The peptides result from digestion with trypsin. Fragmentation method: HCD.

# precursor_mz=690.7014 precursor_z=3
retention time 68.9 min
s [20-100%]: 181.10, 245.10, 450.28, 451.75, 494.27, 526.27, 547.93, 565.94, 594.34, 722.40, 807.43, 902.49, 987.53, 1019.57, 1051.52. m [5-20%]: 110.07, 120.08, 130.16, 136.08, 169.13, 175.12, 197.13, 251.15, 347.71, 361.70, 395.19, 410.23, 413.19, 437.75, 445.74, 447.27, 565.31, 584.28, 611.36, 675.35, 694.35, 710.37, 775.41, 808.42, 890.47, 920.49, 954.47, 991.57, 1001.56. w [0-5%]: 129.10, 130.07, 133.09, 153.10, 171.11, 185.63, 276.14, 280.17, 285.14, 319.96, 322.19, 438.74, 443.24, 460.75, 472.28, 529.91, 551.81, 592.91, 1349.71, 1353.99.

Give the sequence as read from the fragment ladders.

For precursor m/z 690.7014 and charge 3+: neutral mass 2069.082 Da.

The y ions, taken from the C-terminus, build up from water plus a proton (19.018):
y1 175.12: +156.10 = R
y2 322.19: +147.07 = F
y3 450.28: +128.09 = K
y4 565.31: +115.03 = D
y5 694.35: +129.04 = E
y6 807.43: +113.08 = L/I
y7 954.47: +147.04 = M(+15.99)
y8 1051.52: +97.05 = P
Last y -> MH+ (whole peptide): 1018.57 = an unresolved gap

b series, read from the N-terminus, beginning at a proton (1.007):
b2 197.13: +196.12 = a gap that fits P + V (order open)
b4 447.27: +250.14 = a gap that fits H + L/I (order open)
b5 594.34: +147.07 = F
b6 722.40: +128.06 = Q
b8 920.49: +198.09 = a gap that fits P + T (order open)
b9 1019.57: +99.08 = V

What the steps support is [196.12][250.14]FQ[198.09]VPM(+15.99)LEDKFR; they leave the rest open. Each L may be isoleucine.

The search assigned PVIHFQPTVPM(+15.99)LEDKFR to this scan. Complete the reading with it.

196.12 = PV (calculated 196.121)
250.14 = IH (calculated 250.143)
198.09 = PT (calculated 198.100)
Calculated mass 2069.077 Da; observed 2069.082 Da.

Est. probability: 99%
Peak assignments: y1 = 175.12; y2 = 322.19; y3 = 450.28; y4 = 565.31; y5 = 694.35; y6 = 807.43; y7 = 954.47; y8 = 1051.52; y8(2+) = 526.27; b2 = 197.13; b4 = 447.27; b5 = 594.34; b6 = 722.40; b6(2+) = 361.70; b7(2+) = 410.23; b8 = 920.49; b8(2+) = 460.75; b9 = 1019.57; y7-64 = 890.47; y8-64 = 987.53; y8-64(2+) = 494.27; b8-18 = 902.49; b8-18(2+) = 451.75; b9-18 = 1001.56; a2 = 169.13; a9 = 991.57; int. PM(+15.99) = 245.10; int. IH = 251.15; int. FQ = 276.14; int. HF = 285.14; int. HFQ = 413.19; imm. H = 110.07; imm. F = 120.08